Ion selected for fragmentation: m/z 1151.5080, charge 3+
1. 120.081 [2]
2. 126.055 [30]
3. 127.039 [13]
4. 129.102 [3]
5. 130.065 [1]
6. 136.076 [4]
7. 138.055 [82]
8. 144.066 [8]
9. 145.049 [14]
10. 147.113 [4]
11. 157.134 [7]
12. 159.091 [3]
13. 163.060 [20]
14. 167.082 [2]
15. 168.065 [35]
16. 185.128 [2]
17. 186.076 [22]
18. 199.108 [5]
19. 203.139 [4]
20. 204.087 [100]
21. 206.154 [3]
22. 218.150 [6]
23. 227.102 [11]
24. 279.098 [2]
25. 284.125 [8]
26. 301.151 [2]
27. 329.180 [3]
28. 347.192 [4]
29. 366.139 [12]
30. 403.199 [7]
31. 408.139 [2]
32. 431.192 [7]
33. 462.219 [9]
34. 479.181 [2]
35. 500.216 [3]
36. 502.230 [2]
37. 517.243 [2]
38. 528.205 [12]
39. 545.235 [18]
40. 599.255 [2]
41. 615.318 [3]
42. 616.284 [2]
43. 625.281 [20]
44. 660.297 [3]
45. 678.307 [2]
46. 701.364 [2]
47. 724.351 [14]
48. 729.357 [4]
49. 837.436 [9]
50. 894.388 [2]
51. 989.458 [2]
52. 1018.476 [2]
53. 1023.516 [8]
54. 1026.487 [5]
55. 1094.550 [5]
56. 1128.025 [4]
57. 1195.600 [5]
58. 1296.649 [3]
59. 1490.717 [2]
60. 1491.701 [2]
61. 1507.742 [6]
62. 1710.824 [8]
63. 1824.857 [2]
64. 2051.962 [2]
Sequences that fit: no peptide assigned

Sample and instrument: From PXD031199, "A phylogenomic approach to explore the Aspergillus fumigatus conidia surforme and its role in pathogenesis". Proteins were subjected to digestion with trypsin. Analysis was carried out on Q Exactive HF.